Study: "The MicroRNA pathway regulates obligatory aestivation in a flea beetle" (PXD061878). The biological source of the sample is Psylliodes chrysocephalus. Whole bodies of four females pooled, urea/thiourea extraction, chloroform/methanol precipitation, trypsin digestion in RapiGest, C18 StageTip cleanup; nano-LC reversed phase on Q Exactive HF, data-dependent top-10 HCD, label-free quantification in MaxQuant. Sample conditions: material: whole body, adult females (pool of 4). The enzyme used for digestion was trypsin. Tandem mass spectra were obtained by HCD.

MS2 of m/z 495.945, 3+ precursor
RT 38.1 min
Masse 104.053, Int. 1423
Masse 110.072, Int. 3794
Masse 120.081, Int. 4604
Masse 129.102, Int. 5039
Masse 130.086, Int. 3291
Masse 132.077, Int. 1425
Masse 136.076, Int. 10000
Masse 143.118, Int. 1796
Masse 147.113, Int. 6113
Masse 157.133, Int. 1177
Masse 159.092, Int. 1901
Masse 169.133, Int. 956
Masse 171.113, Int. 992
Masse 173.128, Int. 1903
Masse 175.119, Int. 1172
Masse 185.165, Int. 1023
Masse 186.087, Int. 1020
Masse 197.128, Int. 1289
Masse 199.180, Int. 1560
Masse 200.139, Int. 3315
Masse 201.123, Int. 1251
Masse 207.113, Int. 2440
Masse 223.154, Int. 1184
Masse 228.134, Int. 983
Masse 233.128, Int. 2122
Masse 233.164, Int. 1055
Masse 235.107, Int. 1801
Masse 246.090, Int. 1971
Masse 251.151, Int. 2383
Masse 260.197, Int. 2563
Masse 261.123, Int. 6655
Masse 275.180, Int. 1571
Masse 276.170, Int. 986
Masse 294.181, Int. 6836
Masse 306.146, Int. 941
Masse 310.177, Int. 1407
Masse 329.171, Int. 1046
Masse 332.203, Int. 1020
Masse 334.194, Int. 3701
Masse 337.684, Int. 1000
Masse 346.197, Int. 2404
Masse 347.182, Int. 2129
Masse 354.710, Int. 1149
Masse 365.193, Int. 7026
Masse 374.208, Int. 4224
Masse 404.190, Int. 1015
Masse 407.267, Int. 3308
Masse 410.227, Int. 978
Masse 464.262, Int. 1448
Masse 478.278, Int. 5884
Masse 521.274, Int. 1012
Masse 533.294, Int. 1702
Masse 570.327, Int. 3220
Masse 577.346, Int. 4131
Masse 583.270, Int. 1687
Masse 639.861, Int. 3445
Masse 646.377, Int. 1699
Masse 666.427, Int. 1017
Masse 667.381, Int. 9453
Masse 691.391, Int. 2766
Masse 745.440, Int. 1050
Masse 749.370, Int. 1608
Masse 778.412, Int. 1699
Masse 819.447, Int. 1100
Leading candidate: NIHIVNQPYIFK 0.99
PTMs: none
Monoisotopic mass: 1484.8140 Da
Backbone bonds with an ion: 10 of 11
Source protein: CRAL-TRIO domain-containing protein (PSYICH_LOCUS7329, A0A9P0CSR6)
Position in protein: 247-258
Species: Psylliodes chrysocephalus
Neutral mass: 1484.813 Da
Order not fixed by the main ion series: N1-I2
Fragment ions: 136.076: Y immonium; 667.381: y5+; 365.193: b3+; 294.181: y2+; 261.123: internal-PY; 147.113: y1+; 478.278: b4+; 129.102: y1-H2O+; 120.081: F immonium; 374.208: internal-PYI; 577.346: b5+; 110.072: H immonium; 334.194: y5++; 200.139: a2+; 407.267: y3+; 130.086: y1-NH3+; 570.327: y4+; 691.391: b6+; 346.197: b6++; 251.151: internal-IH; 347.182: b3-H2O+; 233.128: internal-PY-CO; 778.412: y6-NH3+; 464.262: internal-HIVN; 223.154: internal-IH-CO; 819.447: b7+; 521.274: internal-PYIF; 337.684: b6-NH3++; 276.170: y2-H2O+; 228.134: b2+; 410.227: b7++